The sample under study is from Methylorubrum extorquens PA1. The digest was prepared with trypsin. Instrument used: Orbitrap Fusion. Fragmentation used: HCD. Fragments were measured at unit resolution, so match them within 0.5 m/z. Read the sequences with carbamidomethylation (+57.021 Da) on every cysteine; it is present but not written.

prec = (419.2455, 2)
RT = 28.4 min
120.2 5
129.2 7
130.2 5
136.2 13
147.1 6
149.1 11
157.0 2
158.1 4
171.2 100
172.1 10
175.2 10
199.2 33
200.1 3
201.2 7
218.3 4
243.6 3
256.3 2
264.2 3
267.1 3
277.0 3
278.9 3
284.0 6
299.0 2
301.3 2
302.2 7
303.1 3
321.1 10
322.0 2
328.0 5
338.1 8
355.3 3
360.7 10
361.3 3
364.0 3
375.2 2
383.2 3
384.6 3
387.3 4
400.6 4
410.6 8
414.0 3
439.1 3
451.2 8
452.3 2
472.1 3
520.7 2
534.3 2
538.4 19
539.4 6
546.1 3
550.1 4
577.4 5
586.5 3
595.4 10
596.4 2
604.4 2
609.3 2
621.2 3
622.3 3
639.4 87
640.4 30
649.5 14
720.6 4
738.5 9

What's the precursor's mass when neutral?
Taking the proton mass 1.00728 off the m/z and then multiplying by 2 gives 836.476 Da.

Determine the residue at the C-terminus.
Arginine (R)

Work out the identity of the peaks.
[(175.2, "y1+"), (338.1, "y2+"), (451.2, "y3+"), (538.4, "y4+"), (639.4, "y5+"), (738.5, "y6+"), (199.2, "b2+"), (387.3, "b4+"), (158.1, "y1-NH3+"), (321.1, "y2-NH3+"), (360.7, "y6-H2O++"), (171.2, "a2+"), (410.6, "precursor-H2O++"), (136.2, "immonium Y"), (452.3, "y3+ M+1"), (539.4, "y4+ M+1"), (640.4, "y5+ M+1")]

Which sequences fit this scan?
VVTSIYR
Chance of being right: 99%

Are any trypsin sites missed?
No missed sites.

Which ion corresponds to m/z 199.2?
At m/z 199.2 the ion is b2+, which denotes the first 2 residues (VV), charge 1+.

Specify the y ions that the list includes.
y1, y2, y3, y4, y5 and y6.

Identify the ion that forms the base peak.
The peak at m/z 171.2 comes from a2+, that is, the first 2 residues (VV), charge 1+, minus CO.